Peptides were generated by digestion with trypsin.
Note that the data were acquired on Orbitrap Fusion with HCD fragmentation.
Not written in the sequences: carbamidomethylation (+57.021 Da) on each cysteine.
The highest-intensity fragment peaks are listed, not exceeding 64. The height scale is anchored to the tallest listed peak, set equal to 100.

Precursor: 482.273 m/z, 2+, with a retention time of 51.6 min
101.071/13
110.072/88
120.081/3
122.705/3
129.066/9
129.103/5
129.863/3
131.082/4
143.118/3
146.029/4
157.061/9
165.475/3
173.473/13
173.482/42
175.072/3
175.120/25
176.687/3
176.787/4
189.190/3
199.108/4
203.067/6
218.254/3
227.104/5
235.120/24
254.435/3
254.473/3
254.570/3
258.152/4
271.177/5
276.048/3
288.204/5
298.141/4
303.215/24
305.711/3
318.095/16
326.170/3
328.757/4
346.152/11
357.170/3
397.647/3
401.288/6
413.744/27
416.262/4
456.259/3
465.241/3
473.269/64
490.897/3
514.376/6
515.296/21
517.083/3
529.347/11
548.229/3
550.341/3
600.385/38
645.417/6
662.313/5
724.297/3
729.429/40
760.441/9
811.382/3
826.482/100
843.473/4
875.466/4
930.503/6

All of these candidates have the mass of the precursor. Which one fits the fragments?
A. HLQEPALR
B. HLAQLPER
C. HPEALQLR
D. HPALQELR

The peptide is HPEALQLR (C).

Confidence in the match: high
Fragment matches: y7 at 826.482 | immonium H at 110.072 | parent-H2O++ at 473.269 | y6 at 729.429 | y5 at 600.385 | y7++ at 413.744 | y1 at 175.120 | b2 at 235.120 | immonium Q at 101.071 | y4 at 529.347 | b3-H2O at 346.152 | int(PE) at 227.104 | y2-NH3 at 271.177 | y2 at 288.204 | y3 at 416.262 | int(PE-CO) at 199.108 | int(PEA) at 298.141